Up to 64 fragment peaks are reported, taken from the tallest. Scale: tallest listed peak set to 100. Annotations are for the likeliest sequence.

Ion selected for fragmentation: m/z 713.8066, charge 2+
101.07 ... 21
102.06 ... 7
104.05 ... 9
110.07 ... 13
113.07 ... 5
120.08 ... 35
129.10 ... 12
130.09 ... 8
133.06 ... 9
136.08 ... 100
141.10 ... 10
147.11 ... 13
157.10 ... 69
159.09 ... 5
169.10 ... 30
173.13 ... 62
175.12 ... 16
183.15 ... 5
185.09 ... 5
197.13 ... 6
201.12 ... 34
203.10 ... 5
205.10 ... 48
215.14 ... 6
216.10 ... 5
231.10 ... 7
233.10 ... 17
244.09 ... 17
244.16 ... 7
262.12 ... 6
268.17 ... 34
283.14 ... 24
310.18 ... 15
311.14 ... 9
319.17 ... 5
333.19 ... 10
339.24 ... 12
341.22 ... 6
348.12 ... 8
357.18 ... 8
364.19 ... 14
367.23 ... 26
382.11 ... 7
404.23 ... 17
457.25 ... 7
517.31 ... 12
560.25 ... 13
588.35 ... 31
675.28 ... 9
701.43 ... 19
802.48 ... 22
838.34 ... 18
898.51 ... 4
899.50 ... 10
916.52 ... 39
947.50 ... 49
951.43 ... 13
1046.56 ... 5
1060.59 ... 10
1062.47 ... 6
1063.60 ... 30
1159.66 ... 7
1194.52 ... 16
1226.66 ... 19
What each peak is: Y immonium at 136.08, a(2) at 205.10, F immonium at 120.08, Q immonium at 101.07, y(6) at 838.34, b(2) at 233.10, y(9) at 1194.52, y(2) at 310.18, y(1) at 147.11, y(4) at 560.25, y(7) at 951.43, y(1)-H2O at 129.10, y(5) at 675.28, M immonium at 104.05, b(3) at 348.12, y(1)-NH3 at 130.09, DQL internal at 357.18, y(3) at 457.25, YDC internal at 382.11, y(8)-NH3 at 1062.47
Peptide: TMDQLYDCFYK - 0.99
Modified residues: none
Chemical formula: C64H91N13O20S2
Monoisotopic mass: 1425.5945 Da
Bond coverage: 9 of 10
Order taken from the database: T1-M2

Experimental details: Digestion of the proteins employed trypsin. The spectra were recorded with HCD fragmentation.